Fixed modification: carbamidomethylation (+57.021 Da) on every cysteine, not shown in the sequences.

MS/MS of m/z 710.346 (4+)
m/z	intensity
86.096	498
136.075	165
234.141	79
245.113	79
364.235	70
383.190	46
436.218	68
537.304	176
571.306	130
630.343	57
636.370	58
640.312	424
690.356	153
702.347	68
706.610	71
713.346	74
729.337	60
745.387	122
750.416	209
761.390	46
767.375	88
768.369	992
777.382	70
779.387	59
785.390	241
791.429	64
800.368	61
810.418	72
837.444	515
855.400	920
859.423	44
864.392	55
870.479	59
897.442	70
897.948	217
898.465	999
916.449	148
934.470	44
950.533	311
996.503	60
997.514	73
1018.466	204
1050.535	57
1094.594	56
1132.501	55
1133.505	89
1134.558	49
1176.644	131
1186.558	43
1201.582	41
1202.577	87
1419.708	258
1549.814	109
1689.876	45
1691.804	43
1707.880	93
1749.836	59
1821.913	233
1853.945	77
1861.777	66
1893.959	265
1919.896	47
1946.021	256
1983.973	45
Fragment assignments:
436.218  y4
640.312  y6
768.369  y8
855.400  y9
1018.466  y10
1132.501  y11
364.235  b3
1983.973  b18
1689.876  b16-17
86.096  Imm-L/I
136.075  Imm-Y
Top hit: LHLIANQKAEMEGISANYSGAGFTGMK (prob. 0.90)
PTMs: none | Molecular formula: C123H196N34O39S2 | Matched intensity: 34% | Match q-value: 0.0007 | Stretches of unproven order: L1-L3, I4-A16, G20-A21, G22-F23, T24-K27

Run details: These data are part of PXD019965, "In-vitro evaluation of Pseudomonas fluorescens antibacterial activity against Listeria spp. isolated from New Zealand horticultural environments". Organism of origin: Pseudomonas fluorescens. Sample details: material: cells; medium: BHI broth; time: 24 h growth; extract: whole-cell lysate, tryptic digest. Protease: trypsin. Run on TripleTOF 6600.